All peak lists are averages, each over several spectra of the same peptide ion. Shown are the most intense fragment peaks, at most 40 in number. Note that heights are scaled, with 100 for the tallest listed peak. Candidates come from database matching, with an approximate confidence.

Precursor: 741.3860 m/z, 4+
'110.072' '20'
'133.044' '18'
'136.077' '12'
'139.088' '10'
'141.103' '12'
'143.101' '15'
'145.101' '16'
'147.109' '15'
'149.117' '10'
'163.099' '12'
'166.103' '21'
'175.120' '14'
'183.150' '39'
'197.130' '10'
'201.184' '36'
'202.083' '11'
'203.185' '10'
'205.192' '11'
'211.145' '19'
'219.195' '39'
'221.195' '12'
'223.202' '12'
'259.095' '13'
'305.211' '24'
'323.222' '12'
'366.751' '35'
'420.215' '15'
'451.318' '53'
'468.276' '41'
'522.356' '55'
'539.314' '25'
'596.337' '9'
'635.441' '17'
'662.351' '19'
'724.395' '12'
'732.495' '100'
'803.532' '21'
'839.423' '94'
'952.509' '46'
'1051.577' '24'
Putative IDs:
#1 [iTRAQ8plex]-YAGQDIVSNASC[Carbamidomethyl]TTNC[Carbamidomethyl]LAPLAK[iTRAQ8plex] (confident)
Bond coverage: 12 of 21 | Taxon: Escherichia coli | Residues whose order the peaks leave open: S8-L17
Assignments:
'110.072' '20' = n/a
'133.044' '18' = imm C(cam)
'136.077' '12' = imm Y
'139.088' '10' = n/a
'141.103' '12' = n/a
'143.101' '15' = n/a
'145.101' '16' = n/a
'147.109' '15' = n/a
'149.117' '10' = n/a
'163.099' '12' = n/a
'166.103' '21' = n/a
'175.120' '14' = n/a
'183.150' '39' = int PL-CO
'197.130' '10' = n/a
'201.184' '36' = n/a
'202.083' '11' = int SN
'203.185' '10' = n/a
'205.192' '11' = n/a
'211.145' '19' = int PL
'219.195' '39' = n/a
'221.195' '12' = n/a
'223.202' '12' = n/a
'259.095' '13' = n/a
'305.211' '24' = intact tag
'323.222' '12' = n/a
'366.751' '35' = y4++
'420.215' '15' = n/a
'451.318' '53' = y1+
'468.276' '41' = b1+
'522.356' '55' = y2+
'539.314' '25' = b2+
'596.337' '9' = b3+
'635.441' '17' = y3+
'662.351' '19' = n/a
'724.395' '12' = b4+
'732.495' '100' = y4+
'803.532' '21' = y5+
'839.423' '94' = b5+
'952.509' '46' = b6+
'1051.577' '24' = b7+

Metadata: The sample was prepared from Escherichia coli. Spectra were acquired by HCD fragmentation.